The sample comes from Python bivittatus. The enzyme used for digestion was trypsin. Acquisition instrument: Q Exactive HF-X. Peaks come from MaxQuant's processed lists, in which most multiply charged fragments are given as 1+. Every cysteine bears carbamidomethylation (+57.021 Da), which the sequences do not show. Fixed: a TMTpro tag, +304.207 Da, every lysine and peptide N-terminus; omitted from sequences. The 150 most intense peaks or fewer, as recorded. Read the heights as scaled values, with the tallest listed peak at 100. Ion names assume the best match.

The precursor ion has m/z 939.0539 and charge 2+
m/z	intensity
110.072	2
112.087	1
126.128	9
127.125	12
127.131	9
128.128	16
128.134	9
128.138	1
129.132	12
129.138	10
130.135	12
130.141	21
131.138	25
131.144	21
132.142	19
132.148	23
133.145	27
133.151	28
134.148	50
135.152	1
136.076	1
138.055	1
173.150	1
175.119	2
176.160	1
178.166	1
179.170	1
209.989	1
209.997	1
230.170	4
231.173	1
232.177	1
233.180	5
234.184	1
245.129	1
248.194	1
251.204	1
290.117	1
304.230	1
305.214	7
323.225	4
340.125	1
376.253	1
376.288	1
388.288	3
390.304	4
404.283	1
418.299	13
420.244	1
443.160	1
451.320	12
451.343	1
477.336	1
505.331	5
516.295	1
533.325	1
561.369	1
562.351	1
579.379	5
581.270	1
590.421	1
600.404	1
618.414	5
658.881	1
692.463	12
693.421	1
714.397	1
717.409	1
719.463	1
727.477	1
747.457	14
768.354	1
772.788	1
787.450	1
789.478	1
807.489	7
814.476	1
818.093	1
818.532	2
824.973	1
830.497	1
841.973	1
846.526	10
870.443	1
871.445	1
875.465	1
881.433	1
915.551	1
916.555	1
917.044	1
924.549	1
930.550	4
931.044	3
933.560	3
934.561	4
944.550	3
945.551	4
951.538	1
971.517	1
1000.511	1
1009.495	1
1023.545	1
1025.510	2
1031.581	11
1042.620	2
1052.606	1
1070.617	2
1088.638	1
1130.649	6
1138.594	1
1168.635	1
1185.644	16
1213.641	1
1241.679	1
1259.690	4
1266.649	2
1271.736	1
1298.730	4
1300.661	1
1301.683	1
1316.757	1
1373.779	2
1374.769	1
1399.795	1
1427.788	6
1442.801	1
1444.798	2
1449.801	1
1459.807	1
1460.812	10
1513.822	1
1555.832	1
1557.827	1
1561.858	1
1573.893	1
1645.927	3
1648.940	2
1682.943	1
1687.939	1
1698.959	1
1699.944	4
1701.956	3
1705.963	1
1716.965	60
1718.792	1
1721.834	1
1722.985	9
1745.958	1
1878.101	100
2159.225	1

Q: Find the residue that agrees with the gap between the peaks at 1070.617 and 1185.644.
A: The distance between the peaks is 115.027, which fits the residue mass of aspartate (D), 115.027.

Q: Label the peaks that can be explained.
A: 451.32: y1 +K | 579.38: y2 +Q | 692.46: y3 +L | 807.49: y4 +D | 944.55: y5 +H | 1031.58: y6 +S | 516.30: y6(2+) | 1130.65: y7 +V | 1259.69: y8 +E | 1459.81: y10 +SL | 418.30: b1 +I | 505.33: b2 +S | 618.41: b3 +L | 747.46: b4 +E | 846.53: b5 +V | 933.56: b6 +S | 1070.62: b7 +H | 1185.64: b8 +D | 1298.73: b9 +L | 561.37: y2-H2O | 562.35: y2-NH3 | 789.48: y4-H2O | 1241.68: y8-H2O | 600.40: b3-H2O | 915.55: b6-H2O | 1052.61: b7-H2O | 390.30: a1 | 477.34: a2 | 590.42: a3 | 719.46: a4 | 818.53: a5 | 1042.62: a7 | 340.13: int(SHD) | 110.07: H immonium | 305.21: cleaved tag | 126.13: tag reporter | 127.13: tag reporter | 127.13: tag reporter | 128.13: tag reporter | 128.13: tag reporter | 128.14: tag reporter | 129.13: tag reporter | 129.14: tag reporter | 130.14: tag reporter | 130.14: tag reporter | 131.14: tag reporter | 131.14: tag reporter | 132.14: tag reporter | 132.15: tag reporter | 133.15: tag reporter | 133.15: tag reporter | 134.15: tag reporter | 135.15: tag reporter | 945.55: y5 iso1

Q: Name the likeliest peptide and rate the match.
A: ISLEVSHDLQK, 99%

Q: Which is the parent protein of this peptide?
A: Serpin H1 (SERPINH1, A0A9F2REF2), residues 311 to 321.

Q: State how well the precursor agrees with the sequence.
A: With a calculated m/z of 939.0530, the error comes to +0.9 ppm.